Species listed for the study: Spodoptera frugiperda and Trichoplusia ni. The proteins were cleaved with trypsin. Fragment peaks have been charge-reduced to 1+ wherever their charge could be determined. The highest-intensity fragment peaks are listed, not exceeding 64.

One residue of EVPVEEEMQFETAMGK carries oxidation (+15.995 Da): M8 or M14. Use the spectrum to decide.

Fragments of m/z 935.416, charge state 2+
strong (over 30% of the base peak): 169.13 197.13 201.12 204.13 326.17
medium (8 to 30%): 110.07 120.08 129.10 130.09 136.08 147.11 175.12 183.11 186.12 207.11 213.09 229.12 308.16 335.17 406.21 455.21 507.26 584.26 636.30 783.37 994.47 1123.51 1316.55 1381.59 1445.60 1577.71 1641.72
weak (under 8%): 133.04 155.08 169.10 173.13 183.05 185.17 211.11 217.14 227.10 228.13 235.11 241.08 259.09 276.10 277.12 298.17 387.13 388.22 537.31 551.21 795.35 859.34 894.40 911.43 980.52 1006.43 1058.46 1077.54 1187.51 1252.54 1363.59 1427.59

site: M8 | peptide: EVPVEEEM(ox)QFETAMGK. For y3 at 335.17, y4 at 406.21 and y5 at 507.26, M8 gives a match and placement on M14 gives none.

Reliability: firm
Assignments: internal VP-CO = 169.13, internal VP = 197.13, y2 = 204.13, a2 = 201.12, b3 = 326.17, y3 = 335.17, y1-H2O = 129.10, y5 = 507.26, imm F = 120.08, y12-CH4SO = 1381.59, y4 = 406.21, y1 = 147.11, internal PVEE = 455.21, b2 = 229.12, y7 = 783.37, y12 = 1445.60, y6 = 636.30, y14-CH4SO = 1577.71, y11 = 1316.55, y9-CH4SO = 994.47, y14 = 1641.72, y10-CH4SO = 1123.51, b3-H2O = 308.16, y1-NH3 = 130.09, internal PVEEE = 584.26, y2-H2O = 186.12, y8 = 911.43, y8-NH3 = 894.40, y9 = 1058.46, internal EE = 259.09, y12-H2O = 1427.59, internal EE-H2O = 241.08, y10 = 1187.51, a3 = 298.17, internal FE = 277.12, internal M(ox)Q = 276.10, b2-H2O = 211.11